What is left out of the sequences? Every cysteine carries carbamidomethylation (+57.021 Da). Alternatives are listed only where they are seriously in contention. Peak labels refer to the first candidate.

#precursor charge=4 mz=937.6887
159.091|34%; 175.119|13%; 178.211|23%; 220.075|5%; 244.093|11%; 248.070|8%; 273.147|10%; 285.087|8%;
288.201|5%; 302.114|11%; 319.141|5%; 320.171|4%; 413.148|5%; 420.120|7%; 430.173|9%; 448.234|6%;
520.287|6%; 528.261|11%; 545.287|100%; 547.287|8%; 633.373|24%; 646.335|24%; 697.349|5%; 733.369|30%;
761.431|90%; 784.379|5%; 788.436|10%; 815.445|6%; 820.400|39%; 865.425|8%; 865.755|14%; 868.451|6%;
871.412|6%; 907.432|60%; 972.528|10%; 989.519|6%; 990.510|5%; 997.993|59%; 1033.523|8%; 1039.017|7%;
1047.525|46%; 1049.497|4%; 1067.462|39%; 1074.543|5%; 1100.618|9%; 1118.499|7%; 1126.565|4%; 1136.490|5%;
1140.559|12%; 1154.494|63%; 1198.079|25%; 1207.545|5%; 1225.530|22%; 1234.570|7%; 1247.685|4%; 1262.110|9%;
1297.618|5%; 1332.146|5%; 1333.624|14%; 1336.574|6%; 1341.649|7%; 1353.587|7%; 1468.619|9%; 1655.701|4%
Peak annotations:
mz,ion
175.119,y1 +R
288.201,y2 +I
448.234,y3 +C
545.287,y4 +P
273.147,y4²⁺
646.335,y5 +T
733.369,y6 +S
820.400,y7 +S
907.432,y8 +S
1067.462,y9 +C
1154.494,y10 +S
1225.530,y11 +A
1353.587,y12 +Q
1468.619,y13 +D
320.171,b2 +YR
520.287,b4 +SL
633.373,b5 +L
761.431,b6 +Q
972.528,b8 +PN
1100.618,b9 +K
1247.685,b10 +F
788.436,b14²⁺
868.451,b15²⁺ +C
997.993,b18²⁺ +SGD
1047.525,b19²⁺ +V
1140.559,b20²⁺ +W
1198.079,b21²⁺ +D
1262.110,b22²⁺ +Q
1297.618,b23²⁺ +A
865.425,b23³⁺
528.261,y4-NH3
1136.490,y10-H2O
1336.574,y12-NH3
1039.017,b19-NH3²⁺
1332.146,b24-H2O²⁺
220.075,internal CS-CO
244.093,internal DQ
248.070,internal CS
302.114,internal WD
420.120,internal CSGD
430.173,internal WDQ
159.091,immonium W
865.755,b23³⁺+i
Top candidate: YRSLLQPNKFGGTICSGDVWDQASCSSSTPCIR
P(correct): 0.99
Elemental formula: C158H247N47O53S3
Share of listed intensity explained: 86%
Bonds covered: 24 of 32
Precursor neutral mass: 3746.726 Da
Residues the ladder does not order: Y1-R2, S3-L4, P7-N8, G11-I14, S16-D18

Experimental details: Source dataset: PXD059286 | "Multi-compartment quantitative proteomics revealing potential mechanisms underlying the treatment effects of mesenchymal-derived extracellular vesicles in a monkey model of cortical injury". Source species: Macaca mulatta. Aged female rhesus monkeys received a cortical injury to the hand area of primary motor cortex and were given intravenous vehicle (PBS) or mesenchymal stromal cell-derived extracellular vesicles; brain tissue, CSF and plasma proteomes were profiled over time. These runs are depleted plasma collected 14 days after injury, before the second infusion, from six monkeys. Conditions of this sample: material: depleted plasma; health: cortical injury of primary motor cortex; time: 14 days after injury (before second infusion). Digested with trypsin. The fragmentation method was HCD, and the measurements were made on Orbitrap Fusion Lumos.